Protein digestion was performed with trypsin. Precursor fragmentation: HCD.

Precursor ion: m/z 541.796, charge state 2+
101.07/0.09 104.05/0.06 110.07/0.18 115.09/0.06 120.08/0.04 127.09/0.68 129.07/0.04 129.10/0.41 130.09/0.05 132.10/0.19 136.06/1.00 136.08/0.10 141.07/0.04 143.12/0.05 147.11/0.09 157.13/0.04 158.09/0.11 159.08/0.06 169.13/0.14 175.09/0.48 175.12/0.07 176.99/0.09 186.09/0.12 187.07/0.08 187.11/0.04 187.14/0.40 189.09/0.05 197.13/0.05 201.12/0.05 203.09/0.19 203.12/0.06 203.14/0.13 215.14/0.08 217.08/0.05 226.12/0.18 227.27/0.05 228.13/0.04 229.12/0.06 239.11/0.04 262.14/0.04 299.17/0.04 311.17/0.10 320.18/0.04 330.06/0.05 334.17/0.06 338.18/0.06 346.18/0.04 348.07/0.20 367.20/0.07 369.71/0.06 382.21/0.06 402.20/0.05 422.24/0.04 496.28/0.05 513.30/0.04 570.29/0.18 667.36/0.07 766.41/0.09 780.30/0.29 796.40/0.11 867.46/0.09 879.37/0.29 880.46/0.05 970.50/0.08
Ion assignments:
101.07 imm. Q
132.10 y1
189.09 a2
203.14 y2
217.08 b2
299.17 y3-H2O
334.17 b6(2+)
496.28 y5-NH3
513.30 y5
570.29 b5
766.41 b7
880.46 b8
Assignment: TDKPQPVNAL
Probability: 85%
Other possibilities: none found
Theoretical neutral mass: 1081.5768 Da | Matched intensity: 13% | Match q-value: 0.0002 | Observed mass: 1081.577 Da | Order not fixed by the main ion series: T1-D2, K3-Q5